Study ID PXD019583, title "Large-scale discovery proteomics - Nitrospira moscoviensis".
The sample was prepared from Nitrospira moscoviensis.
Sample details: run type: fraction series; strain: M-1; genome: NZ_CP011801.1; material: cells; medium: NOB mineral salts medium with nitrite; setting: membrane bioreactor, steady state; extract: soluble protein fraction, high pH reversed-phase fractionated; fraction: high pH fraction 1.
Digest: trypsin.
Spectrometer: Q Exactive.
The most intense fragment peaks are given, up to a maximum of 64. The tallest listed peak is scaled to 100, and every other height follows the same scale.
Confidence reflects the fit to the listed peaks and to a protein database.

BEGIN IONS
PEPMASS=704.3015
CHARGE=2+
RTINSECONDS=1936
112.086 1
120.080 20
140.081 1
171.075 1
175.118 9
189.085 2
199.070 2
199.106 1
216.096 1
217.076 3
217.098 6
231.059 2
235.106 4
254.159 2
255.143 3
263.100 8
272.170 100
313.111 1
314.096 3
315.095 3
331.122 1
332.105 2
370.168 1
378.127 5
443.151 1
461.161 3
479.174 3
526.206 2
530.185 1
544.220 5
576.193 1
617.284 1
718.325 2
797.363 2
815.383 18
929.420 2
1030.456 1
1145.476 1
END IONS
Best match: FDDTNPTTEDPR
Conf.: confident
PTMs: none; Formula: C58H86N16O25; Error: -4.7 ppm; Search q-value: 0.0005; Organism: Nitrospira moscoviensis; Precursor neutral mass: 1406.588 Da
Assigned peaks:
112.086 imm(R-NH3)
120.080 imm(F)
175.118 y1
199.106 int. PT
216.096 int. TN
231.059 int. DD
235.106 a2
254.159 y2-H2O
255.143 y2-NH3
263.100 b2
272.170 y2
313.111 int. DTN-H2O
314.096 int. DDT-H2O
331.122 int. DTN
332.105 int. DDT
370.168 y3-NH3
378.127 b3
461.161 b4-H2O
479.174 b4
544.220 int. PTTED
576.193 b5-NH3
617.284 y5
718.325 y6
815.383 y7
929.420 y8